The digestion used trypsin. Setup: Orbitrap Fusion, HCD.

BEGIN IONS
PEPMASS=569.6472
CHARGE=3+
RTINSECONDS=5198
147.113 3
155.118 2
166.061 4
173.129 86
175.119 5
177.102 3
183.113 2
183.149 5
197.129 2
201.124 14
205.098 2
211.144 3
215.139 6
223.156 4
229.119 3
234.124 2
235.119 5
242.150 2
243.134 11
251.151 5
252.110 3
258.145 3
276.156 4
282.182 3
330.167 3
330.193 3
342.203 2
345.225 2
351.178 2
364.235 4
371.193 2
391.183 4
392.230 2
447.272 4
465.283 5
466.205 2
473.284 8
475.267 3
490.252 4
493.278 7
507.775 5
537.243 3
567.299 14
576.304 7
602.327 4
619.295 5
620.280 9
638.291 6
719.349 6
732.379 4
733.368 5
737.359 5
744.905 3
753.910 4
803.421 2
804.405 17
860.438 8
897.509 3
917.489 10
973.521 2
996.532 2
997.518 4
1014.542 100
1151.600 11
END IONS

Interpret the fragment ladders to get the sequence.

The precursor at m/z 569.6472, charge 3+, has a neutral mass of 1705.920 Da.

Start at 19.018 (water plus a proton) and follow the y series from the C-terminus:
y1 175.119: +156.101 = R
y3 345.225: +170.106 = perhaps A + V, or G + L/I (order unknown)
y4 473.284: +128.059 = Q
y5 602.327: +129.043 = E
y6 733.368: +131.041 = M
y7 804.405: +71.037 = A
y8 917.489: +113.084 = L/I
y9 1014.542: +97.053 = P
y10 1151.600: +137.058 = H
Beyond the last y ion, up to the whole peptide (MH+): 555.33 = residues not identified by this step

b series, N-terminal end first, starting from the mass of a proton (1.007):
b2 201.124: +200.117 = perhaps L/I + S, or T + V (order unknown)
b3 330.167: +129.043 = E

Between the cleavages of b 330.167 and y 1151.600, by the precursor mass: 226.17 = tentatively L/I + L/I

So far the sequence reads (200.117 Da)E(226.17 Da)HPLAMEQ(170.106 Da)R, with masses in place of the unread parts. L stands for leucine or isoleucine, which have the same mass.

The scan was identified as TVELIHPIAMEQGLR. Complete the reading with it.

- TV: calculated 200.116, observed 200.117
- LI: calculated 226.168, observed 226.17
- GL: calculated 170.106, observed 170.106
Peptide mass: 1705.919 Da (calculated).

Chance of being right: 99%
Interpreted peaks:
175.119 y1
345.225 y3
473.284 y4
602.327 y5
733.368 y6
804.405 y7
917.489 y8
1014.542 y9
507.775 y9++
1151.600 y10
576.304 y10++
753.910 y13++
201.124 b2
330.167 b3
996.532 y9-H2O
997.518 y9-NH3
567.299 y10-H2O++
744.905 y13-H2O++
183.113 b2-H2O
173.129 a2
183.149 internal PI-CO
211.144 internal PI
215.139 internal EL-CO
223.156 internal IH-CO
229.119 internal VE
235.119 internal HP
243.134 internal EL
251.151 internal IH
282.182 internal PIA
342.203 internal VEL
364.235 internal LIH
493.278 internal ELIH